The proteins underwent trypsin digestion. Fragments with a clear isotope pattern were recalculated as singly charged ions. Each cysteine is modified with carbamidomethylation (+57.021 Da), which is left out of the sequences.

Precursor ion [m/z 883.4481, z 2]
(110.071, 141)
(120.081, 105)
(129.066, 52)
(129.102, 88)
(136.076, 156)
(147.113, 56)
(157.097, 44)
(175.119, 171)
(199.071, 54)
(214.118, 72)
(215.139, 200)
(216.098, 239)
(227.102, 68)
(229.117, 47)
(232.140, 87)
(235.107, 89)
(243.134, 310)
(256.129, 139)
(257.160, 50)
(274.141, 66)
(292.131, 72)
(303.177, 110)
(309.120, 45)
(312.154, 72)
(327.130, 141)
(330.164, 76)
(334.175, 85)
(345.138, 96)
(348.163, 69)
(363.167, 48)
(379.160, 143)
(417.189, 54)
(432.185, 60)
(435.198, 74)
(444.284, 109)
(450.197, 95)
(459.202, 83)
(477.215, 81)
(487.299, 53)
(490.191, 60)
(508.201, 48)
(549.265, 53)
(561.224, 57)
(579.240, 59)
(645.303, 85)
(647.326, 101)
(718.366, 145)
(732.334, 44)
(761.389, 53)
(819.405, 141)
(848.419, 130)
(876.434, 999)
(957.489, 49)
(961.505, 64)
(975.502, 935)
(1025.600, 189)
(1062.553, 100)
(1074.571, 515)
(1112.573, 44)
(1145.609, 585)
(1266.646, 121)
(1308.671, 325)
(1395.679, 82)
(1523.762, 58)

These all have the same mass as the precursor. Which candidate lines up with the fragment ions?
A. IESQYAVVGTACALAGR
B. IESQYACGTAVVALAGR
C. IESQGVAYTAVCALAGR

Choice A, IESQYAVVGTACALAGR. Ion matches (b and y): 15 for A, 10 for B and 10 for C.

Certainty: secure
Fragment matches: 129.07 -> int AG | 129.10 -> int VG-CO | 136.08 -> immonium Y | 157.10 -> int VG | 175.12 -> y1 | 215.14 -> a2 | 216.10 -> int SQ | 232.14 -> y2 | 235.11 -> int YA | 243.13 -> b2 | 292.13 -> int QY | 303.18 -> y3 | 312.15 -> b3-H2O | 327.13 -> int ESQ-H2O | 330.16 -> b3 | 334.18 -> int YAV | 345.14 -> int ESQ | 363.17 -> int QYA | 379.16 -> int SQY | 450.20 -> int SQYA | 487.30 -> y5 | 508.20 -> int ESQY | 647.33 -> y6 | 718.37 -> y7 | 819.41 -> y8 | 876.43 -> y9 | 957.49 -> y10-H2O | 975.50 -> y10 | 1074.57 -> y11 | 1145.61 -> y12 | 1308.67 -> y13 | 1523.76 -> y15